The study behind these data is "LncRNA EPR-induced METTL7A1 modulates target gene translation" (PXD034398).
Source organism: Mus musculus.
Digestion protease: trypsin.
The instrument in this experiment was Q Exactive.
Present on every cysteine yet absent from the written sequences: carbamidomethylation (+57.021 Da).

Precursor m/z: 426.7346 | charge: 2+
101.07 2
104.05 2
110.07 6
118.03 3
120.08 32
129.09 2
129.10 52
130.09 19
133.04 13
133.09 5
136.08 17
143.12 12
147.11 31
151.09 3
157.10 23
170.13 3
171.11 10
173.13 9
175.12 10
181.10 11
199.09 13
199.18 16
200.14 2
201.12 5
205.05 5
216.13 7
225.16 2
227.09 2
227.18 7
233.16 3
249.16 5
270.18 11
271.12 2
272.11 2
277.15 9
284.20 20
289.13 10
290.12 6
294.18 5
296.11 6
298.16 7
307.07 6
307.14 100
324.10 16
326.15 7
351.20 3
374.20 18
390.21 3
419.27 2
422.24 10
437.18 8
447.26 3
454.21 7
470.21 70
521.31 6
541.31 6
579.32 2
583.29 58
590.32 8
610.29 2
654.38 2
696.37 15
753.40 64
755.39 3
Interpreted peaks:
  147.11 y1 +K
  307.14 y2 +C
  470.21 y3 +Y
  583.29 y4 +L
  696.37 y5 +I
  753.40 y6 +G
  157.10 b2 +VG
  270.18 b3 +I
  130.09 y1-NH3
  289.13 y2-H2O
  290.12 y2-NH3
  129.10 a2
  143.12 GI-CO internal
  171.11 GI internal
  199.18 IL-CO internal
  227.18 IL internal
  249.16 LY-CO internal
  277.15 LY internal
  284.20 GIL internal
  296.11 YC-CO internal
  324.10 YC internal
  437.18 LYC internal
  447.26 GILY internal
  133.04 immonium C(cam)
  136.08 immonium Y
Best hit: VGILYCK - confident, 99%
Elemental formula: C39H65N9O10S; Theoretical neutral mass: 851.4575 Da; Precursor error: -3.4 ppm; Cleavages seen: 6 of 6; Source protein: Signal-induced proliferation-associated 1-like protein 3 (Sipa1l3, G3X9J0); Residues: 619-625; Observed mass: 851.455 Da; Residues the ladder does not order: none